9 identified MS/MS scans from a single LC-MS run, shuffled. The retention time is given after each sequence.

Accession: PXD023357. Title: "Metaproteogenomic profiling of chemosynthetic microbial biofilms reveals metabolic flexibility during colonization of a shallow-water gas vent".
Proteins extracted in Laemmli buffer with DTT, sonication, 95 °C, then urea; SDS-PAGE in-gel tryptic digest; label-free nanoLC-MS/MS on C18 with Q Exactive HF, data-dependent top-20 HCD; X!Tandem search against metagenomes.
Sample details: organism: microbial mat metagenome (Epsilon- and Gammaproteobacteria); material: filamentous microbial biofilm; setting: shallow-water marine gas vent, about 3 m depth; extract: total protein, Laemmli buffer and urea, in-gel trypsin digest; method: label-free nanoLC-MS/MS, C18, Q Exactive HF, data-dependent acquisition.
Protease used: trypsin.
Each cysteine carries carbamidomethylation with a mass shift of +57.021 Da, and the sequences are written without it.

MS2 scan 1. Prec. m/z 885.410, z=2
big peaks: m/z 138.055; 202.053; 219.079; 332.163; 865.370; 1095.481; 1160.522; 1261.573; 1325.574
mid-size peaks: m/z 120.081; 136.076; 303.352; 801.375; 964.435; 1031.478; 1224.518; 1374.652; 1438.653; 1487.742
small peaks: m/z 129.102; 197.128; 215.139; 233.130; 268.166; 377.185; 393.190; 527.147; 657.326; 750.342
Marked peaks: 393.190 y3 +AM(+15.99)R; 750.342 y6 +EEV; 865.370 y7 +D; 964.435 y8 +V; 1095.481 y9 +M; 1224.518 y10 +E; 1325.574 y11 +T; 1438.653 y12 +L; 219.079 b2 +AM(+15.99); 332.163 b3 +L; 801.375 y7-CH4SO; 1031.478 y9-CH4SO; 1160.522 y10-CH4SO; 1261.573 y11-CH4SO; 1374.652 y12-CH4SO; 1487.742 y13-CH4SO; 268.166 b3-CH4SO; 657.326 b6-H2O; 197.128 internal LT-H2O; 215.139 internal LT
Peptide: AM(+15.99)LLTEMVDEEVAM(+15.99)R
Confidence in the match: 99%
RT (min): 131.2

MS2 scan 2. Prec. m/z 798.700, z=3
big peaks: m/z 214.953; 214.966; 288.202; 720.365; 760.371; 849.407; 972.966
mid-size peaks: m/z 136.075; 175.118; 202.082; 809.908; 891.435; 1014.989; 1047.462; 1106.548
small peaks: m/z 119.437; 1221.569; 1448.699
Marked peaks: 175.118 y1 +R; 288.202 y2 +I; 720.365 y6; 849.407 y7 +E; 1106.548 y9 +EK; 1221.569 y10 +D; 1448.699 y12 +LN; 760.371 y13^2 +A; 809.908 y14^2 +V; 891.435 y15^2 +Y; 972.966 y16^2 +Y; 202.082 b2 +NS; 136.075 immonium Y
Peptide: NSTM(+15.99)YYVALNDEKEGPYDIR
Confidence in the match: 99%
RT (min): 102.1

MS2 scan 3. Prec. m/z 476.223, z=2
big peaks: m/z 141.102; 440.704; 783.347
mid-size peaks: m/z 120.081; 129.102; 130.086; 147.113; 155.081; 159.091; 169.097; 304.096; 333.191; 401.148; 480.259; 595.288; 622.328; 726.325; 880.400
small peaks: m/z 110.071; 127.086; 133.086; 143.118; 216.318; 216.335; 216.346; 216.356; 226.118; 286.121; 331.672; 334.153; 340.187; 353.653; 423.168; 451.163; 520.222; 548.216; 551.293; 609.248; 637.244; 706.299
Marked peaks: 147.113 y1 +K; 333.191 y2 +W; 480.259 y3 +F; 595.288 y4 +D; 726.325 y5 +M; 783.347 y6 +G; 880.400 y7 +P; 440.704 y7^2; 169.097 b2 +AP; 226.118 b3 +G; 129.102 y1-H2O; 130.086 y1-NH3; 141.102 a2; 127.086 internal PG-CO; 155.081 internal PG; 286.121 internal PGM; 304.096 internal GMD; 334.153 internal FW; 401.148 internal PGMD; 451.163 internal GMDF; 548.216 internal PGMDF; 120.081 immonium F; 159.091 immonium W
Peptide: APGMDFWK
Confidence in the match: 99%
RT (min): 106.4

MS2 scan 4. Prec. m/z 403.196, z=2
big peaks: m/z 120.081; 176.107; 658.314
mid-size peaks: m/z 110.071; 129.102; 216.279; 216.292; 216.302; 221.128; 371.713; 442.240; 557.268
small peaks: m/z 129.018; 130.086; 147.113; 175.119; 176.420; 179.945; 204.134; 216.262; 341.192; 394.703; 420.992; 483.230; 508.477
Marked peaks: 147.113 y1 +K; 204.134 y2 +G; 341.192 y3 +H; 442.240 y4 +T; 557.268 y5 +D; 658.314 y6 +T; 129.102 y1-H2O; 130.086 y1-NH3; 221.128 a2; 110.071 immonium H; 120.081 immonium F
Peptide: FTDTHGK
Confidence in the match: 99%
RT (min): 17.9

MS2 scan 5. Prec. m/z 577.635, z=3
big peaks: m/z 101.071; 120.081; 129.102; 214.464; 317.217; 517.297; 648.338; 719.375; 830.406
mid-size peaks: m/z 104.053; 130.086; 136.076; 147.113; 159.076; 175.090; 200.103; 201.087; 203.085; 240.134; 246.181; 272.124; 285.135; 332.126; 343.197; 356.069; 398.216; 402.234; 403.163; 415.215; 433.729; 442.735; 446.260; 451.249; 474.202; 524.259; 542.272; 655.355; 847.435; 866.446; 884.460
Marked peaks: 147.113 y1 +K; 246.181 y2 +V; 317.217 y3 +A; 446.260 y4 +E; 517.297 y5 +A; 648.338 y6 +M; 719.375 y7 +A; 847.435 y8 +Q; 542.272 b4; 655.355 b5 +I; 884.460 b8 +TGA; 442.735 b8^2; 129.102 y1-H2O; 130.086 y1-NH3; 830.406 y8-NH3; 415.215 y8-H2O^2; 240.134 b2-H2O; 524.259 b4-H2O; 866.446 b8-H2O; 433.729 b8-H2O^2; 159.076 internal TG; 175.090 internal AM-CO; 200.103 internal AQ; 201.087 internal AE; 203.085 internal AM; 272.124 internal AEA; 285.135 internal HF; 332.126 internal MAE; 343.197 internal ITGA; 398.216 internal HFI; 403.163 internal AMAE; 101.071 immonium Q; 104.053 immonium M; 120.081 immonium F
Peptide: EKHFITGAQAMAEAVK
Confidence in the match: 99%
RT (min): 76.7

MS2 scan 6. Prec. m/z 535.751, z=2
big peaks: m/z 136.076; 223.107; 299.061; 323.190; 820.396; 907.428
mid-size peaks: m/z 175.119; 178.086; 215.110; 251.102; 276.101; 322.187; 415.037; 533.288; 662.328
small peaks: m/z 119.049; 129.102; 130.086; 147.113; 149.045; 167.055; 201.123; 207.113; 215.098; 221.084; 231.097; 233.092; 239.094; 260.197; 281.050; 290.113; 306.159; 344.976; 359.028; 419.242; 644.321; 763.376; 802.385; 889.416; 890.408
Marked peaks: 175.119 y1 +R; 306.159 y2 +M; 419.242 y3 +L; 533.288 y4 +N; 662.328 y5 +E; 763.376 y6 +T; 820.396 y7 +G; 907.428 y8 +S; 251.102 b2 +YS; 644.321 y5-H2O; 802.385 y7-H2O; 889.416 y8-H2O; 890.408 y8-NH3; 233.092 b2-H2O; 290.113 b3-H2O; 223.107 a2; 231.097 internal TE; 136.076 immonium Y
Peptide: YSGTENLMR
Confidence in the match: 99%
RT (min): 52.3

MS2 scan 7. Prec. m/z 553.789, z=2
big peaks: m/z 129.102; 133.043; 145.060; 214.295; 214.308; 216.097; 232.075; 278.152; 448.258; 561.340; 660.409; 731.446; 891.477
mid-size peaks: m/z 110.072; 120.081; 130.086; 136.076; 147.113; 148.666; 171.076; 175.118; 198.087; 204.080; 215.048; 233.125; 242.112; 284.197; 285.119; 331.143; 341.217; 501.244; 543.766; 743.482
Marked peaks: 147.113 y1 +K; 278.152 y2 +M; 448.258 y4 +GI; 561.340 y5 +L; 660.409 y6 +V; 731.446 y7 +A; 891.477 y8 +C; 145.060 b2 +SG; 216.097 b3 +A; 129.102 y1-H2O; 130.086 y1-NH3; 198.087 b3-H2O; 204.080 internal AC-CO; 232.075 internal AC; 284.197 internal AVL; 331.143 internal CAV; 341.217 internal AVLG; 133.043 immonium C(cam)
Peptide: SGACAVLGIMK
Confidence in the match: 99%
RT (min): 102.2

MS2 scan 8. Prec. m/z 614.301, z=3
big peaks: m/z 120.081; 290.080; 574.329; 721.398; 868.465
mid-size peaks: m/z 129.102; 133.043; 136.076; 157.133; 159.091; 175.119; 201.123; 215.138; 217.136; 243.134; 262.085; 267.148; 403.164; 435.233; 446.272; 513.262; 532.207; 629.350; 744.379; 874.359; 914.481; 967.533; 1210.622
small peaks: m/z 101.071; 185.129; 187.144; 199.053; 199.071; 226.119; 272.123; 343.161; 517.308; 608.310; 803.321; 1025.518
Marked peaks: 446.272 y4; 517.308 y5 +A; 574.329 y6 +G; 721.398 y7 +F; 868.465 y8 +F; 967.533 y9 +V; 1210.622 y12 +GDA; 290.080 b2 +CE; 403.164 b3 +L; 532.207 b4 +E; 803.321 b7 +VGD; 874.359 b8 +A; 129.102 y1-H2O; 133.043 a1; 262.085 a2; 215.138 internal EL-CO; 243.134 internal EL; 272.123 internal VGD; 343.161 internal VGDA; 120.081 immonium F
Peptide: CELEVGDAVFFGAGNKK
Confidence in the match: 99%
RT (min): 120.6

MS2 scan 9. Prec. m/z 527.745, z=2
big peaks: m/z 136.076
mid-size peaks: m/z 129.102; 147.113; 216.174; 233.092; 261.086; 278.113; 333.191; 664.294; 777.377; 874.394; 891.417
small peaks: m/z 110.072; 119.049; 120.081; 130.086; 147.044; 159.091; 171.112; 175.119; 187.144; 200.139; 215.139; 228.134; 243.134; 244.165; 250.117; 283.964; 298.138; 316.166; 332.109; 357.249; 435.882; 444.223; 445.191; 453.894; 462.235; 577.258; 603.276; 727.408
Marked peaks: 147.113 y1 +K; 333.191 y2 +W; 462.235 y3 +E; 577.258 y4 +D; 664.294 y5 +S; 777.377 y6 +L; 891.417 y7 +N; 278.113 b2 +YN; 129.102 y1-H2O; 130.086 y1-NH3; 316.166 y2-NH3; 444.223 y3-H2O; 874.394 y7-NH3; 261.086 b2-NH3; 250.117 a2; 200.139 internal NL-CO; 228.134 internal NL; 332.109 internal SDE; 445.191 internal LSDE; 136.076 immonium Y; 159.091 immonium W
Peptide: YNLSDEWK
Confidence in the match: 99%
RT (min): 79.7